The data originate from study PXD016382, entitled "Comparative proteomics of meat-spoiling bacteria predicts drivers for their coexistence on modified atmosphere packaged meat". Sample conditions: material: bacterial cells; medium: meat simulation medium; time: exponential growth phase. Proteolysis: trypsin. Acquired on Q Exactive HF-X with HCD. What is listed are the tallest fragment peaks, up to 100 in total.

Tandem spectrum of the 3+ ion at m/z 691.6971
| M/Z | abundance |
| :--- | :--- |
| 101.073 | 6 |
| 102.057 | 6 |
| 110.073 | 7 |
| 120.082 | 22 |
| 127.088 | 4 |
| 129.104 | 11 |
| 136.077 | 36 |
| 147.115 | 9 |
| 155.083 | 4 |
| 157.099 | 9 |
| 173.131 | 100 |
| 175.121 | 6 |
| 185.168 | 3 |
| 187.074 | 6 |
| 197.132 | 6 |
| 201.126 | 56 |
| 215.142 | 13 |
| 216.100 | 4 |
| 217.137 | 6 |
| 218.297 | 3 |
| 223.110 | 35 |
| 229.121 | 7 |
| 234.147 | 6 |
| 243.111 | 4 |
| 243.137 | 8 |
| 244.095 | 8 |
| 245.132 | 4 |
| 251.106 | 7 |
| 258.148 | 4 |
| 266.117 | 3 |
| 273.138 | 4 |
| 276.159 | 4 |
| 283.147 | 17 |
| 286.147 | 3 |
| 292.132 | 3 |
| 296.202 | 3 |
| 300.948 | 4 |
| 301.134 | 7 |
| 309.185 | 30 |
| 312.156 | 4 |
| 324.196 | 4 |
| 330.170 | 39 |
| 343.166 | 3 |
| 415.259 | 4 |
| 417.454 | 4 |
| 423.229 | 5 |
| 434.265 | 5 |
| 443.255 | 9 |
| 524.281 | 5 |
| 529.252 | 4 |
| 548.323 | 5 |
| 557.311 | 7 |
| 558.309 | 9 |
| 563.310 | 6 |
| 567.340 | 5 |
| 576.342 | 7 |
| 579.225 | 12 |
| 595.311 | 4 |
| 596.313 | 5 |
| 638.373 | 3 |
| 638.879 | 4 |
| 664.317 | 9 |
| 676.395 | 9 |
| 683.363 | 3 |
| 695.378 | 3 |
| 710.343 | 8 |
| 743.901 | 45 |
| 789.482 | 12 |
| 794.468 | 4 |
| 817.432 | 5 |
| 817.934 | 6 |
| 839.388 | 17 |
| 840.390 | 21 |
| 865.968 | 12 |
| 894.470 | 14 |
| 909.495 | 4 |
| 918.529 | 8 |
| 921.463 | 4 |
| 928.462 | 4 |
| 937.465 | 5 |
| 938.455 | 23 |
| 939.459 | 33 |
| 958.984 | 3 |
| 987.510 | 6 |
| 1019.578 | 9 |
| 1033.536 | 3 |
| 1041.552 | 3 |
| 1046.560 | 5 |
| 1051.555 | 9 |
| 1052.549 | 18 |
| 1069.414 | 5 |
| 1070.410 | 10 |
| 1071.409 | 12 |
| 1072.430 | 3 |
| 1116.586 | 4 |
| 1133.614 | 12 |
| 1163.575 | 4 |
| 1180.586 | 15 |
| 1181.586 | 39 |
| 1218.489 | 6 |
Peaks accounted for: 102.057 = imm(E) | 110.073 = imm(H) | 120.082 = imm(F) | 129.104 = a2 | 157.099 = b2 | 175.121 = y1 | 258.148 = a3 | 286.147 = b3 | 343.166 = b4 | 567.340 = y5 | 695.378 = y12²⁺ | 743.901 = y13²⁺ | 794.468 = y7 | 817.432 = y14²⁺ | 817.934 = y14²⁺ M+1 | 865.968 = y15²⁺ | 894.470 = y16²⁺ | 909.495 = y8 | 958.984 = y17²⁺ | 987.510 = y18²⁺ | 1046.560 = y9
Best match: VGEGPFPTELHDNIAAHIR (0.99)
Calculated mass: 2072.0439 Da
Explained intensity: 18%
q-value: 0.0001
Order not shown by the fragments: T8-L10, N13-I14, A15-I18
Likely interfering peptide: TVEIVEDATFEK, 2+, precursor 690.86. Ions: 147.115 = y1 | 201.126 = b2 | 276.159 = y2 | 330.170 = b3 | 423.229 = y3 | 443.255 = b4 | 524.281 = y4 | 595.311 = y5 | 710.343 = y6 | 839.388 = y7 | 938.455 = y8 | 1180.586 = y10